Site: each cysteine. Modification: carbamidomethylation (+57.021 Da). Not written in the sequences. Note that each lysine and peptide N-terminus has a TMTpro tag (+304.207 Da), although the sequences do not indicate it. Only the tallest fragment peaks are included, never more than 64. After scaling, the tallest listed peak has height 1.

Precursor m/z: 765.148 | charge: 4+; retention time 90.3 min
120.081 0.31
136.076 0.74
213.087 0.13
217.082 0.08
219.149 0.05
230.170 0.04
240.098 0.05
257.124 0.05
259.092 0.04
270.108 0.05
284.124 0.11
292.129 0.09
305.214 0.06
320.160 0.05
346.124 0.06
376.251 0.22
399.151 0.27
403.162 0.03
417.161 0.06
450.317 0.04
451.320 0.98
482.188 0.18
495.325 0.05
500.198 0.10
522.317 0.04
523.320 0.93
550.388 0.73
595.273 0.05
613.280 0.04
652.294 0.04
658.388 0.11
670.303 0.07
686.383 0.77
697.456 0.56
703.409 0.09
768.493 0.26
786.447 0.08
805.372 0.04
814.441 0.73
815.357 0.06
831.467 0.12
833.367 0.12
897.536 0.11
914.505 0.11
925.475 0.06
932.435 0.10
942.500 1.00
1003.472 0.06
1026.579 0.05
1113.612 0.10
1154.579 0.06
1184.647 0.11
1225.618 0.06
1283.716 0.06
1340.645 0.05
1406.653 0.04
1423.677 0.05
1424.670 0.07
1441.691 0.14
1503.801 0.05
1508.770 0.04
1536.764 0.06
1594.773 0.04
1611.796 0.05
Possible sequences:
  AFYQQPDADTIGYVASEEAFVK	0.99
Formula: C128[13C]14H211N27[15N]4O43
Theoretical neutral mass: 3056.5628 Da
Cleavages seen: 20 of 21
Taxon: Rattus norvegicus
Neutral mass: 3056.563 Da
Order taken from the database: P6-D7
Fragment assignments:
| m/z | ion |
|---|---|
| 942.500 | b5 |
| 451.320 | y1 |
| 523.320 | b2 |
| 686.383 | b3 |
| 136.076 | imm Y |
| 550.388 | y2 |
| 814.441 | b4 |
| 697.456 | y3 |
| 120.081 | imm F |
| 399.151 | internal-PDAD |
| 768.493 | y4 |
| 376.251 | b1 |
| 1441.691 | b10 |
| 213.087 | internal-PD |
| 1184.647 | y8 |
| 658.388 | a3 |
| 284.124 | internal-PDA |
| 897.536 | y5 |
| 914.505 | a5 |
| 1113.612 | y7 |
| 500.198 | internal-PDADT |
| 292.129 | internal-YQ |
| 217.082 | internal-DT |
| 786.447 | a4 |
| 1424.670 | b10-NH3 |
| 1154.579 | b7 |
| 1225.618 | b8 |
| 925.475 | b5-NH3 |
| 346.124 | internal-SEE |
| 305.214 | cleaved tag |
| 417.161 | internal-ASEE |
| 1283.716 | y9 |
| 1536.764 | b11-H2O |
| 1503.801 | y11 |
| 495.325 | a2 |
| 1026.579 | y6 |
| 320.160 | internal-GYV |
| 1611.796 | b12 |
| 1423.677 | b10-H2O |
| 257.124 | internal-QQ |
| 1340.645 | b9 |
| 259.092 | internal-EE |
| 613.280 | internal-PDADTI |
| 1594.773 | b12-NH3 |

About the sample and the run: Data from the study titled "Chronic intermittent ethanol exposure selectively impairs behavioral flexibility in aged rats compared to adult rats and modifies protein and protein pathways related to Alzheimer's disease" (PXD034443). Species sampled: Rattus norvegicus. Conditions of this sample: material: hippocampus; time: aged (70 weeks old at start); tmt mix: ethanol gavage and water gavage rats; fraction: 22. Digestion: trypsin. Acquisition instrument: Q Exactive HF.